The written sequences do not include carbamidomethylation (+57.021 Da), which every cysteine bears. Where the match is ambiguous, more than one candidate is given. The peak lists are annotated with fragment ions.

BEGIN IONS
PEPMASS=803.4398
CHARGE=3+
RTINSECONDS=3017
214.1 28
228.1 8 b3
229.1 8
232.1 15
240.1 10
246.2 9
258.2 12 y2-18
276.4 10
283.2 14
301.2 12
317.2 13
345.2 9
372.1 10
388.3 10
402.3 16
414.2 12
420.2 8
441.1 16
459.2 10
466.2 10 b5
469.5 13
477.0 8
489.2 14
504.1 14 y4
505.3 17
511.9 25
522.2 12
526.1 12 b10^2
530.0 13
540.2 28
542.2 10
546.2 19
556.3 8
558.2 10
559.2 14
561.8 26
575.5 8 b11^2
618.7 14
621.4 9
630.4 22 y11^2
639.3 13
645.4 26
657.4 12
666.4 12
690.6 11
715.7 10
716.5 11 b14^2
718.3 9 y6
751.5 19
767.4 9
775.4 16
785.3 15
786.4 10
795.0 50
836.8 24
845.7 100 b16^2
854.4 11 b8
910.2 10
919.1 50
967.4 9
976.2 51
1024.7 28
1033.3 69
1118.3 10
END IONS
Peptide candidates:
* LGGHTFKLPVVPANMQTIIDEK: good, 90%
PTMs: none
Molecular formula: C109H178N28O31S
Theoretical neutral mass: 2407.2934 Da
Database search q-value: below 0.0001
From protein: GMP reductase (guaC, O05269)
Position in protein: 31-52
Species: Bacillus subtilis

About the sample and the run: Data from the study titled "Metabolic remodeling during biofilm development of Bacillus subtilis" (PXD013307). The biological source of the sample is Bacillus subtilis subsp. subtilis NCIB 3610 = ATCC 6051 = DSM 10. Recorded for this sample: strain: NCIB 3610; material: pellicle biofilm cells; time: 28 h. Protease for the digest: trypsin. MS2 fragmentation method: HCD. Fragment tolerance: 0.5 m/z.